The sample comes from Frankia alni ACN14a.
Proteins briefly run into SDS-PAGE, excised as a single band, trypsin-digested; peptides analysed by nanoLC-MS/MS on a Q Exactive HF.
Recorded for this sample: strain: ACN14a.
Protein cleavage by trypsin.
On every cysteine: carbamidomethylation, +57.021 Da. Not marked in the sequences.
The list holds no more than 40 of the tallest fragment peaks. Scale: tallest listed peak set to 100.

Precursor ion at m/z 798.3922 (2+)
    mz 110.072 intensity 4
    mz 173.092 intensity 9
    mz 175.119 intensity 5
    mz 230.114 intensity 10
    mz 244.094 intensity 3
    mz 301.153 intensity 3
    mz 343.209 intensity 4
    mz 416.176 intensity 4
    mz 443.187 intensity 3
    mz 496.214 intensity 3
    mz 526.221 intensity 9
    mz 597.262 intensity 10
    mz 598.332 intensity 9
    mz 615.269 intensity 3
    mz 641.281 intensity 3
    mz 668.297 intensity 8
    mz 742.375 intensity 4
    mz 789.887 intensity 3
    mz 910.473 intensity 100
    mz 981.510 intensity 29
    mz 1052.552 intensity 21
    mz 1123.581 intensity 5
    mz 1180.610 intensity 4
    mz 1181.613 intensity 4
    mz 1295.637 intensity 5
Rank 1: TAGADGAAAPAGSPGTPAR
Confidence: 99%
Mods: none
Formula: C65H106N22O25
Monoisotopic mass: 1594.7699 Da
From protein: GntR-family transcriptional regulator (FRAAL4495, Q0RH94)
Protein's organism: Frankia alni
Residues whose order the peaks leave open: T1-A2, P10-A11, G12-S13, P14-T16, P17-A18
Peak identities:
    mz 110.072 intensity 4 (?)
    mz 173.092 intensity 9 (b2)
    mz 175.119 intensity 5 (y1)
    mz 230.114 intensity 10 (b3)
    mz 244.094 intensity 3 (internal GAD)
    mz 301.153 intensity 3 (b4)
    mz 343.209 intensity 4 (y3)
    mz 416.176 intensity 4 (b5)
    mz 443.187 intensity 3 (?)
    mz 496.214 intensity 3 (?)
    mz 526.221 intensity 9 (b7-18)
    mz 597.262 intensity 10 (b8-18)
    mz 598.332 intensity 9 (y6)
    mz 615.269 intensity 3 (b8)
    mz 641.281 intensity 3 (?)
    mz 668.297 intensity 8 (b9-18)
    mz 742.375 intensity 4 (y8)
    mz 789.887 intensity 3 (precursor-17^2+)
    mz 910.473 intensity 100 (y10)
    mz 981.510 intensity 29 (y11)
    mz 1052.552 intensity 21 (y12)
    mz 1123.581 intensity 5 (y13)
    mz 1180.610 intensity 4 (y14)
    mz 1181.613 intensity 4 (y14 isotope)
    mz 1295.637 intensity 5 (y15)